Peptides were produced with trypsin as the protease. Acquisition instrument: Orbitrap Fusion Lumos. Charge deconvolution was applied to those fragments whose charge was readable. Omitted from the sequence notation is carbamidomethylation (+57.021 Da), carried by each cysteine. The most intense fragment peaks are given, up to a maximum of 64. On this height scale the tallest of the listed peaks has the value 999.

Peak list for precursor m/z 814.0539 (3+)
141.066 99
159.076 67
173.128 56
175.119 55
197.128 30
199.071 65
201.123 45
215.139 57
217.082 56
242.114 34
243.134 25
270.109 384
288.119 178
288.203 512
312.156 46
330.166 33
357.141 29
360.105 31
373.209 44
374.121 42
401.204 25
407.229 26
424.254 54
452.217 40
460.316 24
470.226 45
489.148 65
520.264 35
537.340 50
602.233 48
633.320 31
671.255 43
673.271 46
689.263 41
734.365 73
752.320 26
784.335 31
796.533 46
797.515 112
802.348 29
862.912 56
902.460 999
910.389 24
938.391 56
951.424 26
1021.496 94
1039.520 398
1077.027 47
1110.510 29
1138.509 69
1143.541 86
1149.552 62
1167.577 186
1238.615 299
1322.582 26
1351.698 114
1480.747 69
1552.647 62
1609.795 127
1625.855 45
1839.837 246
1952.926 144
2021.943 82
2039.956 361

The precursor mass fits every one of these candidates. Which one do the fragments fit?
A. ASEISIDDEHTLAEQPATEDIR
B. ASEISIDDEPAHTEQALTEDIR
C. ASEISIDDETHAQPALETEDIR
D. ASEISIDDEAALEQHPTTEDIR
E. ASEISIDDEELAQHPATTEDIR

Answer: E
Matched fragment ions of the b and y series: 13 for A, 13 for B, 13 for C, 14 for D and 20 for E.

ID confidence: high
Fragment matches:
mz,ion
141.066,b2-H2O
159.076,b2
173.128,int IS-CO
175.119,y1
199.071,int SE-H2O
201.123,int IS
215.139,int EI-CO
217.082,int SE
243.134,int EI
270.109,b3-H2O
288.119,b3
288.203,y2
312.156,int SEI-H2O
330.166,int SEI
360.105,int DDE
373.209,a4
374.121,int DEE
401.204,b4
470.226,b5-H2O
489.148,int DDEE
520.264,y9++
633.320,y5
734.365,y6
862.912,y15++
902.460,y8
1039.520,y9
1077.027,y19++
1167.577,y10
1238.615,y11
1351.698,y12
1480.747,y13
1609.795,y14
1839.837,y16
1952.926,y17
2021.943,y18-H2O
2039.956,y18